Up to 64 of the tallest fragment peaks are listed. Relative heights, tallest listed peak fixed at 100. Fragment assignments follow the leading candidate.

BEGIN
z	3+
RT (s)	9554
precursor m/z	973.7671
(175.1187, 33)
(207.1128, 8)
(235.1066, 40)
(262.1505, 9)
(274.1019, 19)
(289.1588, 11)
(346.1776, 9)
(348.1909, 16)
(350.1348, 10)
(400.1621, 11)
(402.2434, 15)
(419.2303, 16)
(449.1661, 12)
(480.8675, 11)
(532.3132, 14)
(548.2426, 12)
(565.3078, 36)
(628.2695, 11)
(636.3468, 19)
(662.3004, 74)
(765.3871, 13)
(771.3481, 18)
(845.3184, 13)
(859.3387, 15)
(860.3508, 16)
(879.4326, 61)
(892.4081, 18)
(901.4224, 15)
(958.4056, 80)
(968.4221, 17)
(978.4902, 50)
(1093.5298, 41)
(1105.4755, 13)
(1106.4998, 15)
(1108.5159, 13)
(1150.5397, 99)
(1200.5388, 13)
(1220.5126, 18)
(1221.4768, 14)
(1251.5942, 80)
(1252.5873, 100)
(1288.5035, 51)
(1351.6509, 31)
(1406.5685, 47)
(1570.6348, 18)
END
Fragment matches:
- y1 +R, 175.1187
- y2 +N, 289.1588
- y3 +L, 402.2434
- y4 +Y, 565.3078
- y5 +A, 636.3468
- y6 +E, 765.3871
- y7 +N, 879.4326
- y8 +V, 978.4902
- y9 +D, 1093.5298
- y10 +G, 1150.5397
- y11 +T, 1251.5942
- b5, 628.2695
- b7 +C[+57.0215]A, 859.3387
- b8 +V, 958.4056
- b9 +F, 1105.4755
- b10 +D, 1220.5126
- b12 +GE, 1406.5685
- internal-AY-CO, 207.1128
- internal-AY, 235.1066
- internal-TGD, 274.1019
- internal-AYL, 348.1909
- internal-GEY, 350.1348
- internal-DHF, 400.1621
- internal-FDGE, 449.1661
- y11 M+1, 1252.5873
Best match: IDHFDC[+57.0215]AVFDGEYVTGDVNEAYLNR, 0.99
Formula: C128H183N33O44S | Theoretical neutral mass: 2918.2817 Da | Matched intensity: 68% | Bond coverage: 17 of 24 | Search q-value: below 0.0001 | Source protein: Amidophosphoribosyltransferase (purF, Q51342) | Observed mass: 2918.279 Da

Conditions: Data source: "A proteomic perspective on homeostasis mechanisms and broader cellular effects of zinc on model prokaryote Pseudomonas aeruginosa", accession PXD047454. The sample was taken from Pseudomonas aeruginosa PAO1. The sample: material: cells; medium: M9 minimal medium; time: 16 h (mid-log phase). The protease used was trypsin. The mass spectrometer used for acquisition was Q Exactive.